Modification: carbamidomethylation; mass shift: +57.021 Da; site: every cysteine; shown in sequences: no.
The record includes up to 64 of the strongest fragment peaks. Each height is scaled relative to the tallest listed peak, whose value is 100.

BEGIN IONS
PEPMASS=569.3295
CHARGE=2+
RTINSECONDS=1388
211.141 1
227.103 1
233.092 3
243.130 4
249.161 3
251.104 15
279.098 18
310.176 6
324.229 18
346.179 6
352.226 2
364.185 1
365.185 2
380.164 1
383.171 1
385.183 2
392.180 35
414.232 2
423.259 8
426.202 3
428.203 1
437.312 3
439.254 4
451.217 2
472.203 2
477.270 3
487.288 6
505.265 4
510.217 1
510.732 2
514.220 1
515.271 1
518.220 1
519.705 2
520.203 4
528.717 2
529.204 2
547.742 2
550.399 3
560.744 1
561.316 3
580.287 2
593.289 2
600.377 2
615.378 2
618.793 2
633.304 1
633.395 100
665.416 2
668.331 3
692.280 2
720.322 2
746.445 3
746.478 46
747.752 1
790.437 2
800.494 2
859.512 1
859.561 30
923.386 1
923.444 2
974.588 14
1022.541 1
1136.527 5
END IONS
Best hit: YDILPILYK (0.99)
Mods: none; Chemical formula: C57H88N10O14; Calculated mass: 1136.6481 Da; Precursor error: -3.2 ppm; Matched intensity: 76%; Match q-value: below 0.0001; Protein match: Phosphate transporter (Amuc_1634, B2UM10); Position in protein: 595-603; Species: Akkermansia muciniphila; Precursor neutral mass: 1136.644 Da; Residues the ladder does not order: P5-I6, Y8-K9
Peak assignments: 310.176 -> y2+ +YK; 423.259 -> y3+ +L; 633.395 -> y5+ +PI; 746.478 -> y6+ +L; 859.561 -> y7+ +I; 974.588 -> y8+ +D; 279.098 -> b2+ +YD; 392.180 -> b3+ +I; 505.265 -> b4+ +L; 251.104 -> a2+; 364.185 -> a3+; 477.270 -> a4+; 211.141 -> int. LP; 324.229 -> int. ILP; 437.312 -> int. ILPI; 439.254 -> int. DILP; 487.288 -> int. PILY

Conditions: Material from Akkermansia muciniphila ATCC BAA-835 was analysed. The study asks how glycans shape growth and protein expression of Akkermansia muciniphila, Bifidobacterium breve and Bifidobacterium longum in monoculture and pairwise co-culture. Cultures were grown anaerobically for 24 h in BHI base medium alone or with glucose + N-acetylglucosamine, mucin or arabinoxylan, with three biological replicates each, and analysed by label-free proteomics. Protein digestion was performed with trypsin. Mass spectrometer used: timsTOF Pro.